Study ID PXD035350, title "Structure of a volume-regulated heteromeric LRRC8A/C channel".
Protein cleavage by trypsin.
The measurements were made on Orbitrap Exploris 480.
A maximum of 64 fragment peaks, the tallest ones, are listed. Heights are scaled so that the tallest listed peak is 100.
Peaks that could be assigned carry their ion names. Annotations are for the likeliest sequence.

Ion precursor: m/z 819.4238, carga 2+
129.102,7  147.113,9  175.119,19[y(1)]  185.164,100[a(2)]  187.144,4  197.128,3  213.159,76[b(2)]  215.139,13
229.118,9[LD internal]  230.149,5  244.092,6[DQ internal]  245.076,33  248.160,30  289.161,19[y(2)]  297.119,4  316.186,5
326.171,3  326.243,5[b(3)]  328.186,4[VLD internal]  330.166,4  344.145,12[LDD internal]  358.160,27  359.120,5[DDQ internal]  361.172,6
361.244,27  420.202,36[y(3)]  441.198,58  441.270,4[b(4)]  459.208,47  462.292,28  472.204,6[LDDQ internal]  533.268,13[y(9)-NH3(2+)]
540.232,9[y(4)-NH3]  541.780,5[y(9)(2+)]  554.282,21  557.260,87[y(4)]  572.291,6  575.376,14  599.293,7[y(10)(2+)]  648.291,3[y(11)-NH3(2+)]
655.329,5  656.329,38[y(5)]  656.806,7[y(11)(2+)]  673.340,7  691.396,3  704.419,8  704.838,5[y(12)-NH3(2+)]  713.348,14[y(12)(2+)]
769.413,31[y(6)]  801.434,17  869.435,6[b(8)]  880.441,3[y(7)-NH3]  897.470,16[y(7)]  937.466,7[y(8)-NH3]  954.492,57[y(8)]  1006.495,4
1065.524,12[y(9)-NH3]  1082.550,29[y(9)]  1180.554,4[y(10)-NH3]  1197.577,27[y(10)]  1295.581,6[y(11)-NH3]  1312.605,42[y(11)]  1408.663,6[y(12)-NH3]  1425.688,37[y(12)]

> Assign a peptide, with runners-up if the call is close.
* LVLDDQGQLVHMNR: confident

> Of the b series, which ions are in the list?
b2, b3, b4 and b8.

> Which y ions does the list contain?
y1, y2, y3, y4, y5, y6, y7, y8, y9, y10, y11 and y12.

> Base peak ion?
m/z 185.164 is a(2): the first 2 residues (LV), charge 1+, minus CO.

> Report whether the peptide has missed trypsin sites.
None present.